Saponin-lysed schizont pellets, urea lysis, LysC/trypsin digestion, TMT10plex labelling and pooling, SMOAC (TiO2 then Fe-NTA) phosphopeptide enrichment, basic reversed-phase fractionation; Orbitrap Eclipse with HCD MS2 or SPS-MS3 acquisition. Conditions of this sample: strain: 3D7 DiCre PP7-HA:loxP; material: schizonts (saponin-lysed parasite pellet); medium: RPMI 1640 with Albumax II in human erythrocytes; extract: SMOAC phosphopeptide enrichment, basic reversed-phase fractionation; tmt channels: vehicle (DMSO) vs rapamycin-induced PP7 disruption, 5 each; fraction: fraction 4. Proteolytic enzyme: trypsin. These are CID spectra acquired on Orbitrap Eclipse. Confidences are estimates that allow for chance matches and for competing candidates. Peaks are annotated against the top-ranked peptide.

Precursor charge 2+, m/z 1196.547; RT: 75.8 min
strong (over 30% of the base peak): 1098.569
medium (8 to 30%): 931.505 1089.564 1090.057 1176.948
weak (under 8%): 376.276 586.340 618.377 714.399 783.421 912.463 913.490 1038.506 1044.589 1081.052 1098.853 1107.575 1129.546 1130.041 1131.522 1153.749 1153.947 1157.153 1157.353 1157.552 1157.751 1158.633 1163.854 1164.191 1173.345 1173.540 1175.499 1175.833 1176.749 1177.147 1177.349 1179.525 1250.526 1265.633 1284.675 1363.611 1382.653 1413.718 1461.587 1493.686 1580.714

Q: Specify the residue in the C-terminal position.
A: The residue is lysine (K).

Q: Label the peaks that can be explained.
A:
- y(1), 376.276
- y(3), 618.377
- y(6), 931.505
- y(7), 1044.589
- y(8), 1158.633
- y(10), 1382.653
- b(3), 586.340
- b(4), 714.399
- b(10), 1461.587
- y(6)-H2O, 913.490
- y(10)-H3PO4, 1284.675
- y(11)-H3PO4, 1413.718
- y(11)-H2O, 1493.686
- y(12)-H3PO4, 1580.714
- b(5)-H3PO4, 783.421
- b(6)-H3PO4, 912.463
- b(9)-H3PO4, 1250.526
- b(10)-H3PO4, 1363.611

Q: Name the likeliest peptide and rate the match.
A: {"[+229.1629]-INEQS[+79.9663]EGS[+79.9663]NLPSEQNK[+229.1629]": "99%"}

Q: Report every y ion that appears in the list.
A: y1, y3, y6, y7, y8 and y10.

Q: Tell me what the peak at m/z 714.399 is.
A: At m/z 714.399 the ion is b(4), which denotes the first 4 residues (INEQ), charge 1+.